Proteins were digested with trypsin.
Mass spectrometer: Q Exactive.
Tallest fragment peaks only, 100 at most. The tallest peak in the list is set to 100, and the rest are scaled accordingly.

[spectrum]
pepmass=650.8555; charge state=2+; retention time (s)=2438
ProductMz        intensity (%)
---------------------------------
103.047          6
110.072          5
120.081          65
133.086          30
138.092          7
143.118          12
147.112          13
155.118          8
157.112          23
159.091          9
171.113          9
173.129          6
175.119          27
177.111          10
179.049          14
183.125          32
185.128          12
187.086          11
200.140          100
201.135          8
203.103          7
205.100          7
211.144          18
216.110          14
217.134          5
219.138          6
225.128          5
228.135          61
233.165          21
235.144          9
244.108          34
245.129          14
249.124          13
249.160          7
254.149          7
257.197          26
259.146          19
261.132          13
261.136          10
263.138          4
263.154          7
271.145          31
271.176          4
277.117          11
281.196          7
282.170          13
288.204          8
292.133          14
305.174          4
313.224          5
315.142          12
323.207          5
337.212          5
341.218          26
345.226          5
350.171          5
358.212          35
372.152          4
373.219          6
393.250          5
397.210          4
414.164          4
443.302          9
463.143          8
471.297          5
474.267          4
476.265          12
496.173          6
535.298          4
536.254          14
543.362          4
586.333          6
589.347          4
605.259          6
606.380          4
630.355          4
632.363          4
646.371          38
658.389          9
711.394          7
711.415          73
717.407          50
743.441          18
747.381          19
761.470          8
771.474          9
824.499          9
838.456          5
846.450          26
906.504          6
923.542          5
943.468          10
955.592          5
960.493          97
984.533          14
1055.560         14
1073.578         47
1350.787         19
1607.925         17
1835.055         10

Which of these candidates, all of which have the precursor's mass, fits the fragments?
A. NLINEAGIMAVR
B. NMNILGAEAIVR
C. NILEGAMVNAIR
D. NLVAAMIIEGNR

A, i.e. NLINEAGIMAVR.

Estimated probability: 99%
Explained peaks: 175.12 -> y1, 200.14 -> a2, 228.14 -> b2, 313.22 -> a3, 323.21 -> b3-H2O, 341.22 -> b3, 345.23 -> y3, 372.15 -> internal-NEAG, 476.27 -> y4, 589.35 -> y5, 646.37 -> y6, 717.41 -> y7, 846.45 -> y8, 943.47 -> y9-NH3, 960.49 -> y9, 1055.56 -> y10-H2O, 1073.58 -> y10